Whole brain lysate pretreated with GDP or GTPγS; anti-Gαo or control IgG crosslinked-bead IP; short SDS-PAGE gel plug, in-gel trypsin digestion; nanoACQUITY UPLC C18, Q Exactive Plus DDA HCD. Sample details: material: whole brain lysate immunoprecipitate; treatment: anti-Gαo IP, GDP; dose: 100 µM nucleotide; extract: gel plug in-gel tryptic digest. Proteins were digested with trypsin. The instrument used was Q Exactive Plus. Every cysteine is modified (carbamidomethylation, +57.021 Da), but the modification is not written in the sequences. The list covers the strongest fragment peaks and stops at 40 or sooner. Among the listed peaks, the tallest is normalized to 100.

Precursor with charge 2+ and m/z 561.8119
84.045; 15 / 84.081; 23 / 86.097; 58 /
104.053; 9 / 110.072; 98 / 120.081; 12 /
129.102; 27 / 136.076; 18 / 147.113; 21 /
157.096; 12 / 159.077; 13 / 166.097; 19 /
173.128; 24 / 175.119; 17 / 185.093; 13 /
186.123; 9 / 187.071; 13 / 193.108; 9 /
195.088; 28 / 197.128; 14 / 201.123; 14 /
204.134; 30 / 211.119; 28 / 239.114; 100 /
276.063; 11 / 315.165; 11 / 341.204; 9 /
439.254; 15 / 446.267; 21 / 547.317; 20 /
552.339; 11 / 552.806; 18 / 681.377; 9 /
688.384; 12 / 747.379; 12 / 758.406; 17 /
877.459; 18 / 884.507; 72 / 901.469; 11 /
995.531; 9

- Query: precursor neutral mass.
  Result 1121.609 Da; calc: (m/z − 1.00728) × 2.

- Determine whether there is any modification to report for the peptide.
  No modification to report.

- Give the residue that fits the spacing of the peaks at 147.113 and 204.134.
  The peaks are 57.021 apart, matching glycine (G) with residue mass 57.021.

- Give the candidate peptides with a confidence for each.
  {"HTPVLELEGK": "99%"}

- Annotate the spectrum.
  {"imm(E-H2O)": 84.045, "imm(K-NH3)": 84.081, "imm(L/I)": 86.097, "imm(H)": 110.072, "y1-H2O": 129.102, "y1": 147.113, "int EG-CO": 159.077, "y2-H2O": 186.123, "int EG": 187.071, "int PV": 197.128, "y2": 204.134, "a2": 211.119, "b2": 239.114, "y3-H2O": 315.165, "int PVLE": 439.254, "int PVLEL": 552.339, "p-H2O^2": 552.806, "int PVLELE": 681.377, "y6": 688.384, "y8": 884.507, "b8-H2O": 901.469}